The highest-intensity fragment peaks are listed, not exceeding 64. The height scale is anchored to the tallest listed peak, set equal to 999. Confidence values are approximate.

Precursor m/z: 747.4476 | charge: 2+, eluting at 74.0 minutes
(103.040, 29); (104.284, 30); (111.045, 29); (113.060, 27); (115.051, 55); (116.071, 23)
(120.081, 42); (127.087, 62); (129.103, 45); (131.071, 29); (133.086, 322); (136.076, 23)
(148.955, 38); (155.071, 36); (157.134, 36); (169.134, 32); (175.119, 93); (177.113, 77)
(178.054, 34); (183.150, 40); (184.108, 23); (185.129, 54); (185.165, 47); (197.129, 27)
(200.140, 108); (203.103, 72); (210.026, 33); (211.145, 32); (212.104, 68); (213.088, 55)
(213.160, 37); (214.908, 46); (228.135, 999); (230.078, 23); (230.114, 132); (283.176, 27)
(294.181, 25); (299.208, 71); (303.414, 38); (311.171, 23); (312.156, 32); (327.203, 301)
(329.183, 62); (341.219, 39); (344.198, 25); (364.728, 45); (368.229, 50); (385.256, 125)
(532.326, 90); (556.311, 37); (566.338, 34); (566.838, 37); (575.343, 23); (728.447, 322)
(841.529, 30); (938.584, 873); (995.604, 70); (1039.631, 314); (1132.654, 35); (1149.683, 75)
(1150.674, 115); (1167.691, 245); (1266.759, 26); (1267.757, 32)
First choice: [Carbamyl]-ALVQTPLPVFPLR (90%)
Mods: carbamylation on the N-terminus
Chemical formula: C71H116N18O17
Theoretical neutral mass: 1492.8766 Da
Matched intensity: 76%
Bonds covered: 10 of 12
Source protein: Putative Pyruvate decarboxylase (NITINOP_2195, A0A0S4KTS1)
Taxon: Candidatus Nitrospira
Measured neutral mass: 1492.881 Da
Assigned peaks: 115.05 is b1, 120.08 is immonium F, 169.13 is int PV-CO, 175.12 is y1, 183.15 is int PL-CO, 185.17 is int LV-CO, 197.13 is int PV, 200.14 is a2, 211.15 is int PL, 212.10 is int QT-H2O, 213.16 is int LV, 228.14 is b2, 230.11 is int QT, 299.21 is a3, 311.17 is int VQT-H2O, 327.20 is b3, 329.18 is int VQT, 341.22 is int LVQ, 344.20 is int PVF, 364.73 is y6++, 368.23 is y3-NH3, 385.26 is y3, 532.33 is y4, 556.31 is b5, 575.34 is y10-H2O++, 728.45 is y6, 841.53 is y7, 938.58 is y8, 1039.63 is y9, 1149.68 is y10-H2O, 1150.67 is y10-NH3, 1167.69 is y10, 1266.76 is y11, 1267.76 is y11 isotope

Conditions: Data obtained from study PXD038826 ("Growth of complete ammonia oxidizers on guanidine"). Material from Candidatus Nitrospira inopinata was analysed. Digestion enzyme: trypsin. Recorded with HCD fragmentation (instrument: Q Exactive HF).